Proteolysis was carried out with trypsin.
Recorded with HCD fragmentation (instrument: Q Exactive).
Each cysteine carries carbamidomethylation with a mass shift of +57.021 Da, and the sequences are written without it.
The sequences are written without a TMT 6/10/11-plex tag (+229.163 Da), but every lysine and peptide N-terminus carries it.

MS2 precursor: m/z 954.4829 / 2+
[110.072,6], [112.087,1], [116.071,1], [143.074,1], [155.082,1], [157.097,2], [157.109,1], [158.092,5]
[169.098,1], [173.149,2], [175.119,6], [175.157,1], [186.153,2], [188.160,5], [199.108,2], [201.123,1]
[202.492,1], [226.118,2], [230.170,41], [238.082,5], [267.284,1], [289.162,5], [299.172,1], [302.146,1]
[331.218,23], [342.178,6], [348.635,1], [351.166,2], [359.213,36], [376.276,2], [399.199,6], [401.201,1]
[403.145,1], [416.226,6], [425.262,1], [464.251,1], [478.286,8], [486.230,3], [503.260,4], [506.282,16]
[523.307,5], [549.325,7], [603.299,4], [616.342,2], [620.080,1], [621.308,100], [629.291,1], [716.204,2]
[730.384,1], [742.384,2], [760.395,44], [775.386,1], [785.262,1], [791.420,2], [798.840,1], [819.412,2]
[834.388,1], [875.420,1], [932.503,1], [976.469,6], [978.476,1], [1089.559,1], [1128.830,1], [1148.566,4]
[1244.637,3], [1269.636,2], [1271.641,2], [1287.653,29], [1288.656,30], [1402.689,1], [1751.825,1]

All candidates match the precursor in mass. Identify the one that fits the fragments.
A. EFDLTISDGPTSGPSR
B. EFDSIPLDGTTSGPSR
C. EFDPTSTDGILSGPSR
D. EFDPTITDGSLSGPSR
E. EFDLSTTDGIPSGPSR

D (EFDPTITDGSLSGPSR).

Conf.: confident, 99%
Annotated peaks: 621.308 b3 | 760.395 y8 | 230.170 cleaved tag | 359.213 b1 | 1288.656 y13 isotope | 1287.653 y13 | 331.218 a1 | 506.282 b2 | 478.286 a2 | 175.119 y1 | 342.178 y3-17 | 399.199 y4-17 | 416.226 y4 | 976.469 y10 | 158.092 y1-17 | 1148.566 b8 | 603.299 b3-18 | 503.260 y5 | 486.230 y5-17 | 1269.636 y13-18 | 819.412 b5 | 742.384 y8-18 | 199.108 internal PT | 616.342 y6 | 791.420 a5 | 875.420 y9 | 775.386 y15^2 | 155.082 internal GP | 1089.559 y11 | 932.503 b6 | 157.109 y1-18 | 1402.689 y14 | 201.123 internal SL | 112.087 imm R-17